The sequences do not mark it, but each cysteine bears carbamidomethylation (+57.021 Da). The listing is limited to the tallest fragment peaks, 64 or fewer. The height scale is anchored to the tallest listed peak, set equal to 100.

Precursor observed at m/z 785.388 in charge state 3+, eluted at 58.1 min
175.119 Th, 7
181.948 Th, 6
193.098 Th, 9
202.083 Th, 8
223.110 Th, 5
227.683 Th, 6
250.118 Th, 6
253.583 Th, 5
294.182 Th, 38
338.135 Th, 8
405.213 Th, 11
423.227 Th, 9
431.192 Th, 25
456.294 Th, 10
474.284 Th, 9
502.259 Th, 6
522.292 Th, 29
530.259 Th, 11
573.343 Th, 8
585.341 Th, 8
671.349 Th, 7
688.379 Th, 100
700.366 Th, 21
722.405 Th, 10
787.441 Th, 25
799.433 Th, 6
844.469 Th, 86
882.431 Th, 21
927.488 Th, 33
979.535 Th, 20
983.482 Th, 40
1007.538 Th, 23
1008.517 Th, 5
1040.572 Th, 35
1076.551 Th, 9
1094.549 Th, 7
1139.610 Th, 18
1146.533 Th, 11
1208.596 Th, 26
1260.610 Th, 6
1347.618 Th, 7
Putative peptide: RVAFVDVGYSNYTCSIVEFK (confidence 0.99)
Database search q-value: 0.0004 | Protein: Heat shock protein Hsp88 (SMACR_01721, A0A8S8ZYJ1) | Position in protein: 196-215 | Observed mass: 2353.142 Da | Residues whose order the peaks leave open: R1-F4, S15-I16, F19-K20
Ions assigned: 202.083 -> internal SN, 294.182 -> y2, 405.213 -> y3-H2O, 423.227 -> y3, 474.284 -> b4, 522.292 -> y4, 573.343 -> b5, 671.349 -> b6-NH3, 688.379 -> b6, 722.405 -> y6, 787.441 -> b7, 844.469 -> b8, 882.431 -> y7, 979.535 -> a9, 983.482 -> y8, 1007.538 -> b9, 1076.551 -> b10-H2O, 1094.549 -> b10, 1146.533 -> y9, 1208.596 -> b11, 1260.610 -> y10, 1347.618 -> y11

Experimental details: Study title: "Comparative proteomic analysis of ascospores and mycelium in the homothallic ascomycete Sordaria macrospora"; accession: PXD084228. Organism of origin: Sordaria macrospora. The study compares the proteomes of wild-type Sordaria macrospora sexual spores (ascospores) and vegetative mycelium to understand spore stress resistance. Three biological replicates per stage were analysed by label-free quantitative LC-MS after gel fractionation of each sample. Recorded for this sample: genotype: wild type; medium: SWG medium. Digested with trypsin. Note that the data were acquired on Q Exactive HF with HCD fragmentation.